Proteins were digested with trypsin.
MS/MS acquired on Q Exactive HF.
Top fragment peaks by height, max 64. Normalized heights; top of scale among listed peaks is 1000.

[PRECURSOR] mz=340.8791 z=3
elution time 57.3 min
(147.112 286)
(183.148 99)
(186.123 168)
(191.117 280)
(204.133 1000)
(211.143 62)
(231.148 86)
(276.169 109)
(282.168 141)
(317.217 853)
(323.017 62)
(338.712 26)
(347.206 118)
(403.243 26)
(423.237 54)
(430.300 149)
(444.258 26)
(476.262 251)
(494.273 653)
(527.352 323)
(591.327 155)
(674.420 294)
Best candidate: AFKFPLLGK
Est. probability: 99%
Molecular formula: C52H81N11O10 | Calculated mass: 1019.6168 Da | Error: -1.3 ppm | Matched intensity: 93% | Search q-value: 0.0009 | Precursor neutral mass: 1019.615 Da
Fragment assignments: 204.13 y2; 317.22 y3; 494.27 b4; 527.35 y5; 674.42 y6; 147.11 y1; 191.12 a2; 476.26 b4-H2O; 186.12 y2-H2O; 591.33 b5; 430.30 y4; 347.21 b3; 276.17 int. FK; 183.15 int. PL-CO; 211.14 int. PL; 423.24 int. FKF